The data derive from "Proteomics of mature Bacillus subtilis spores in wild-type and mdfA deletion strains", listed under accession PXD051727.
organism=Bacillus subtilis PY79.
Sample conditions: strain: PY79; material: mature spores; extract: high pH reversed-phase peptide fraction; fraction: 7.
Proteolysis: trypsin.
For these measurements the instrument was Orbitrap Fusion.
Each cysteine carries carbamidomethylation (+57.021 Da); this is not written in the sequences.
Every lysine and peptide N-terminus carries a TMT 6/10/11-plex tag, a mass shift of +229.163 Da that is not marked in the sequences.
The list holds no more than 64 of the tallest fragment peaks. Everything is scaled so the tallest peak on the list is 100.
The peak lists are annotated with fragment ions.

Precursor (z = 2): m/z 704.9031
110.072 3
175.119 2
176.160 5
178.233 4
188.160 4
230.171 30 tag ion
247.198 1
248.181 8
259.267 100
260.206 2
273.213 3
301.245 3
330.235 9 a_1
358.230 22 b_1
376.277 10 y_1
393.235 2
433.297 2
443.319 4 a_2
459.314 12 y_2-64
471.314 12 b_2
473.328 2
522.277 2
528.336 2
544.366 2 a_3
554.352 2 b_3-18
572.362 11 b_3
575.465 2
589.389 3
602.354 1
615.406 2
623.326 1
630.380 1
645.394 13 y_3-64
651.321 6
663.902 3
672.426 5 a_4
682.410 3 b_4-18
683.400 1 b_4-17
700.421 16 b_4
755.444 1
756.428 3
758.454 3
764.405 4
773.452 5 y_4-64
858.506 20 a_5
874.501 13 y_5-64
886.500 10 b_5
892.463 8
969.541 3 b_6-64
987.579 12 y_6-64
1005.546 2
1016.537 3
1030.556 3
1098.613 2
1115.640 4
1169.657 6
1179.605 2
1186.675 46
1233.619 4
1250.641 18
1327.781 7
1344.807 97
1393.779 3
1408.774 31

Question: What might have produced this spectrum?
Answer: QLTQWM[Oxidation]K (prob. 99%)

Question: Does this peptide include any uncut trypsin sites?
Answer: No, none.

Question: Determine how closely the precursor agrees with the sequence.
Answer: Using the theoretical m/z of 704.9048, one obtains an error of -2.4 ppm.

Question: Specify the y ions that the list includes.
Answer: y1.